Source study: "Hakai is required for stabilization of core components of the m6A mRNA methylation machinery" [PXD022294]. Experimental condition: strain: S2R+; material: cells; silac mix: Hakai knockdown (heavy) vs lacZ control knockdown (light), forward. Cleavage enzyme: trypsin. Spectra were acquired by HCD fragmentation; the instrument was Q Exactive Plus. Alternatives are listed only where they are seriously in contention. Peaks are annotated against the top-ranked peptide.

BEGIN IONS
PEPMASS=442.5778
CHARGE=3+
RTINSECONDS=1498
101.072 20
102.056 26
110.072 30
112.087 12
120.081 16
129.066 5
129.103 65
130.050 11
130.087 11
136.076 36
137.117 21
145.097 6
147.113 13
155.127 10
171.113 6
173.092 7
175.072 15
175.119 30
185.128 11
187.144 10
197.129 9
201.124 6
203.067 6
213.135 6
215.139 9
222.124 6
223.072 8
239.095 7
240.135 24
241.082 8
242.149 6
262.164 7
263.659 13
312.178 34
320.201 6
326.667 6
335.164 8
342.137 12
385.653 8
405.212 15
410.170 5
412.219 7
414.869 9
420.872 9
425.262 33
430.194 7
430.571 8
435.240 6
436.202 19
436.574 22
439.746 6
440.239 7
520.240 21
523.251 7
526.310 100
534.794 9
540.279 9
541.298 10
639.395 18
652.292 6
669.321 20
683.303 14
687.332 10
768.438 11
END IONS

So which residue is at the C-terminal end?
R, that is, arginine.

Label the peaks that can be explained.
mz,ion
175.119,y1
312.178,y2
425.262,y3
213.135,y3++
526.310,y4
263.659,y4++
639.395,y5
320.201,y5++
768.438,y6
534.794,y9++
687.332,b6
439.746,y7-H2O++
440.239,y7-NH3++
240.135,b2-H2O
412.219,b4-H2O
540.279,b5-H2O
669.321,b6-H2O
335.164,b6-H2O++
102.056,a1
436.574,precursor-H2O+++
145.097,int. TA-CO
173.092,int. TA
187.144,int. IT-CO
197.129,int. IT-H2O
215.139,int. IT
430.194,int. TAQE
101.072,Imm-Q
110.072,Imm-H
112.087,Imm-R-NH3

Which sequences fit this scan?
1. EKTAQEITIHR | firm, 99%